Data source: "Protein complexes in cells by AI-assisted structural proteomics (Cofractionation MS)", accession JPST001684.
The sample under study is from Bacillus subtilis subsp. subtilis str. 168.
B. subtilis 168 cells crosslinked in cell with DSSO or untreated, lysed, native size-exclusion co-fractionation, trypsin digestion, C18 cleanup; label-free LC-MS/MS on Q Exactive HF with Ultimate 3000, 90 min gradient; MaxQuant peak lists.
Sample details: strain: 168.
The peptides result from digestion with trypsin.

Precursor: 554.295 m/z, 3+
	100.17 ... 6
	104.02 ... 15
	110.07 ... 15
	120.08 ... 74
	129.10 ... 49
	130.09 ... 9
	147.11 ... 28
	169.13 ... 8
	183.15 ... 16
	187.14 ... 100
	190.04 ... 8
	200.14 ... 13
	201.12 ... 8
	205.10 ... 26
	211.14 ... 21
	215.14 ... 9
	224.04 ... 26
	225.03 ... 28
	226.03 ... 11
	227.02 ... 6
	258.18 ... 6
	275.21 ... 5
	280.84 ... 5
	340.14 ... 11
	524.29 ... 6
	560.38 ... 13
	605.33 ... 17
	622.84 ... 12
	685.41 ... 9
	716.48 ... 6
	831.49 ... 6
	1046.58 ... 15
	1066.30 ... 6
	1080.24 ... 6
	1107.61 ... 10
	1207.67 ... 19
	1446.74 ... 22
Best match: TLAMHFESLENLKK
Estimated probability: 0.90
Elemental formula: C74H121N19O22S; Intensity explained: 56%; Cleavages seen: 6 of 13; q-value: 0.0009; Species: Bacillus subtilis; Measured neutral mass: 1659.863 Da
Annotation: 110.07 = imm. H, 120.08 = imm. F, 129.10 = y1-H2O, 130.09 = y1-NH3, 147.11 = y1, 187.14 = a2, 201.12 = int(SL), 215.14 = b2, 258.18 = a3, 275.21 = y2, 340.14 = int(AMH), 622.84 = y10++, 831.49 = y7, 1107.61 = y9, 1446.74 = y12